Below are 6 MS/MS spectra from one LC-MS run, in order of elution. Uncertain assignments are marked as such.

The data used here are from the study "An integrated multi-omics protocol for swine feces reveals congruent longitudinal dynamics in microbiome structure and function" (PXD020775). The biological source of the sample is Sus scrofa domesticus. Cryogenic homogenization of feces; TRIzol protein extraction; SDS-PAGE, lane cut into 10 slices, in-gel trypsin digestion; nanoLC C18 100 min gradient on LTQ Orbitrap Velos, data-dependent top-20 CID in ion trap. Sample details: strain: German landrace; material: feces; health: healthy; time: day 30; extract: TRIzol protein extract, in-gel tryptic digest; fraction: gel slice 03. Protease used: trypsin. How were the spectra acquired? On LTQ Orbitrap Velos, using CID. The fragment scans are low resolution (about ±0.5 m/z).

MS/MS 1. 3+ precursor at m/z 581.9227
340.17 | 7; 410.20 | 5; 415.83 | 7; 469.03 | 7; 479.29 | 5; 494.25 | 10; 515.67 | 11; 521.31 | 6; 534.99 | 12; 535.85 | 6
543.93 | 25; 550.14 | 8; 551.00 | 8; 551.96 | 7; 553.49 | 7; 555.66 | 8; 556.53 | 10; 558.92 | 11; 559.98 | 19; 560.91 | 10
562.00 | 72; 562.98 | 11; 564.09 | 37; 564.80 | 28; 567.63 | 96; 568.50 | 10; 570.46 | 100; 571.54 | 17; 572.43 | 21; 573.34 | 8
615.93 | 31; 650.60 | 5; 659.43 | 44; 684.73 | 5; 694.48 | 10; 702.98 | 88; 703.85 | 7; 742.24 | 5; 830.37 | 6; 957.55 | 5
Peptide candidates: unknown
Observed mass: 1742.746 Da

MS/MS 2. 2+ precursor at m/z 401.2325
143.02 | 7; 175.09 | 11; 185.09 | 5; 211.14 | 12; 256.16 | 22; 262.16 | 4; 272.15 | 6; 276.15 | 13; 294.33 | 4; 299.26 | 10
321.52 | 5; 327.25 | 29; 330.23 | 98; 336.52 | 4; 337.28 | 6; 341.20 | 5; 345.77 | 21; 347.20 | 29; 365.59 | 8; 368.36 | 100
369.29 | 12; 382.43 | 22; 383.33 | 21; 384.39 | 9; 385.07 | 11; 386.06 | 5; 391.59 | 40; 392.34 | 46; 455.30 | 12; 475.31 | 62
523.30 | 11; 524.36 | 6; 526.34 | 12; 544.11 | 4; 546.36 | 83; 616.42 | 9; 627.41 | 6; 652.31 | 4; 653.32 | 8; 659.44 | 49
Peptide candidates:
- AALAQATR (confidence 99%)
Calculated monoisotopic mass: 800.4505 Da; Intensity explained: 59%; Bonds covered: 6 of 7; Observed mass: 800.450 Da
Assignments:
mz,ion
143.02,b2+
175.09,y1+
256.16,b3+
276.15,y2+
299.26,a4+
327.25,b4+
330.23,y6++ or y3-NH3+
347.20,y3+
392.34,precursor-H2O++
455.30,b5+
475.31,y4+
526.34,b6+
546.36,y5+
627.41,b7+
659.44,y6+

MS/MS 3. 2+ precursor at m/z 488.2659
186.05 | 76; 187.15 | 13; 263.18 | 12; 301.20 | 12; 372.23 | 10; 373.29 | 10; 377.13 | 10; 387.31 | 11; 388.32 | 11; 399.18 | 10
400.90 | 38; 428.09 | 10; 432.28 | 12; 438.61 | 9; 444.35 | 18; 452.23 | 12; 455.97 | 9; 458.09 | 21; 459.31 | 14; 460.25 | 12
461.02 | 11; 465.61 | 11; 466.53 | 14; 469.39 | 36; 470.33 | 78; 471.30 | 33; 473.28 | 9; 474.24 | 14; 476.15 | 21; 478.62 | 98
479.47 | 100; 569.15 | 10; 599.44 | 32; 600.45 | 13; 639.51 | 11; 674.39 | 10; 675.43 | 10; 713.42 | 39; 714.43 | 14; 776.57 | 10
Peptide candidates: no reliable match
Observed mass: 974.517 Da

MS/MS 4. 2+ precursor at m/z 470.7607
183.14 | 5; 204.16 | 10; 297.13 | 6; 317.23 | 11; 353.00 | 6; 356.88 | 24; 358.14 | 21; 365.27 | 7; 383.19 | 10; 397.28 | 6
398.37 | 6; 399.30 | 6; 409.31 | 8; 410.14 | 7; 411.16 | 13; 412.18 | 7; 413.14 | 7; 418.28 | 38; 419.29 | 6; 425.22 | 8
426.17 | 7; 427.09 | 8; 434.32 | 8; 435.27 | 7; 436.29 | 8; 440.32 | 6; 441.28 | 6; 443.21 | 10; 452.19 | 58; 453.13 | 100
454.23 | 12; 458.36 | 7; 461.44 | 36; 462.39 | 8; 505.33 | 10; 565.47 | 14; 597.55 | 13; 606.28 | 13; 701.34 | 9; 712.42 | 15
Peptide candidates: no reliable match
Observed mass: 939.507 Da

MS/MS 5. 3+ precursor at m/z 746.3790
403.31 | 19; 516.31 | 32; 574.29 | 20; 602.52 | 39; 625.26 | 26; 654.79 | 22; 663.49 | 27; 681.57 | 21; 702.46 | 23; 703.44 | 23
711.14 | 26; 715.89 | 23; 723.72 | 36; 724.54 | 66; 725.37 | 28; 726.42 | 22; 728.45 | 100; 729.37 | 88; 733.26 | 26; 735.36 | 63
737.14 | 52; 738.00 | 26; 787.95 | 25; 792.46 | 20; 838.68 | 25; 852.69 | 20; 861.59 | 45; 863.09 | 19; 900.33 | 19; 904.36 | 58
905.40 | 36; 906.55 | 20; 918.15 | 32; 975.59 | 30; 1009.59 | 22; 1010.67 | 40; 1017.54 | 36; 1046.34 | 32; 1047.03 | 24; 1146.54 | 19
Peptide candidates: no peptide assigned
Observed mass: 2236.115 Da

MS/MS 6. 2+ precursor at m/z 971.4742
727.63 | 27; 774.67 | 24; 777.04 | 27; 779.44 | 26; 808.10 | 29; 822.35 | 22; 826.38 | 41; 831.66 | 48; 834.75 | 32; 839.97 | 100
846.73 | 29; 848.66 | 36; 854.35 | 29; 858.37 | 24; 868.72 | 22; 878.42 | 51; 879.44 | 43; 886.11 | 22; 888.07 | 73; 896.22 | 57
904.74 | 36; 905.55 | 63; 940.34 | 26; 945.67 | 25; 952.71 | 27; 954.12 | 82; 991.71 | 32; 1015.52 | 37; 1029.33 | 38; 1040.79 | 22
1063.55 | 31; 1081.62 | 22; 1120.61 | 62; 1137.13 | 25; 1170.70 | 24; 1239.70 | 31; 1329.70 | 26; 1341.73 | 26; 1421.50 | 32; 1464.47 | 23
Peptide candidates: no peptide assigned
Observed mass: 1940.934 Da